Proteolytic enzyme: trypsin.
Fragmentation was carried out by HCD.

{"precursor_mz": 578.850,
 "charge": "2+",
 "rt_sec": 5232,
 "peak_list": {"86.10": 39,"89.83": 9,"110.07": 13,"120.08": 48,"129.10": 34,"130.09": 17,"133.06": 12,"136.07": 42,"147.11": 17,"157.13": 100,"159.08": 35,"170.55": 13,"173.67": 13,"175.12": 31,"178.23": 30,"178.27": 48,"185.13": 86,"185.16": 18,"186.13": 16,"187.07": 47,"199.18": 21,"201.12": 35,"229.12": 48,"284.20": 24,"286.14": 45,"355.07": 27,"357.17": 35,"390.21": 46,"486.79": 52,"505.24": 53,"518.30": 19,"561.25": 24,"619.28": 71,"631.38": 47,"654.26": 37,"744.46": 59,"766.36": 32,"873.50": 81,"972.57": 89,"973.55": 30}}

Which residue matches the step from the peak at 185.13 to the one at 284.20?
Observed difference: 99.07. Matching residue: valine (V). Residue mass: 99.07.

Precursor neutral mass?
Evaluating 2 × (m/z − 1.00728) gives 1155.685 Da.

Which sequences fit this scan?
AIVEIIDQKK
Probability: 0.99

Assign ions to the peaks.
157.13 -> a2; 972.57 -> y8; 185.13 -> b2; 873.50 -> y7; 744.46 -> y6; 486.79 -> y8^2; 229.12 -> VE internal; 631.38 -> y5; 86.10 -> immonium L/I; 201.12 -> VE-28 internal; 129.10 -> y1-18; 284.20 -> b3; 518.30 -> y4; 130.09 -> y1-17; 147.11 -> y1

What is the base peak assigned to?
The peak at m/z 157.13 is a2: the first 2 residues (AI), charge 1+, minus CO.

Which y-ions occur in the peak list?
y1, y4, y5, y6, y7 and y8.

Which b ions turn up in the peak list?
b2 and b3.